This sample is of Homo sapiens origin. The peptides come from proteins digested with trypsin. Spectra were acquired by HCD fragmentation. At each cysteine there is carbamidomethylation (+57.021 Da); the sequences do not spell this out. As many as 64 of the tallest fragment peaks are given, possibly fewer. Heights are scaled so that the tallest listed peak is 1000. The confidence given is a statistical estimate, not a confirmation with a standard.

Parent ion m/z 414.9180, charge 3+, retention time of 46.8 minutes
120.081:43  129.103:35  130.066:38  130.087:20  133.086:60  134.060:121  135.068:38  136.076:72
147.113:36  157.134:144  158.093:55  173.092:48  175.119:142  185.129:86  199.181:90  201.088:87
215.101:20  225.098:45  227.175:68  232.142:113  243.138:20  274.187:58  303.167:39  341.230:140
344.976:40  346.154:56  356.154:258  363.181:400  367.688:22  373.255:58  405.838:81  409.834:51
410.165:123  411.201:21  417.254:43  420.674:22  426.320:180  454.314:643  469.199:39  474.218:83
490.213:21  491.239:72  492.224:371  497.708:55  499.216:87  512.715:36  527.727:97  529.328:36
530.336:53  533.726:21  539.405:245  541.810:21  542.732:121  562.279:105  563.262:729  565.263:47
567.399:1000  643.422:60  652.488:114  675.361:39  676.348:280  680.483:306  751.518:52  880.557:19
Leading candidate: RALILLAQ(+0.98)MGR
Chance of being right: 0.99
Competing matches: none found
Monoisotopic mass: 1241.7278 Da | Error: +3.5 ppm | Precursor neutral mass: 1241.732 Da
Assignments:
| m/z | ion |
|---|---|
| 175.119 | y1 |
| 232.142 | y2 |
| 363.181 | y3 |
| 492.224 | y4 |
| 563.262 | y5 |
| 676.348 | y6 |
| 341.230 | b3 |
| 454.314 | b4 |
| 567.399 | b5 |
| 680.483 | b6 |
| 751.518 | b7 |
| 880.557 | b8 |
| 158.093 | y1-NH3 |
| 346.154 | y3-NH3 |
| 426.320 | a4 |
| 539.405 | a5 |
| 652.488 | a6 |
| 157.134 | int(AL-CO) |
| 173.092 | int(AQ(+0.98)-CO) |
| 185.129 | int(AL) |
| 199.181 | int(LI-CO) |
| 201.088 | int(AQ(+0.98)) |
| 227.175 | int(LI) |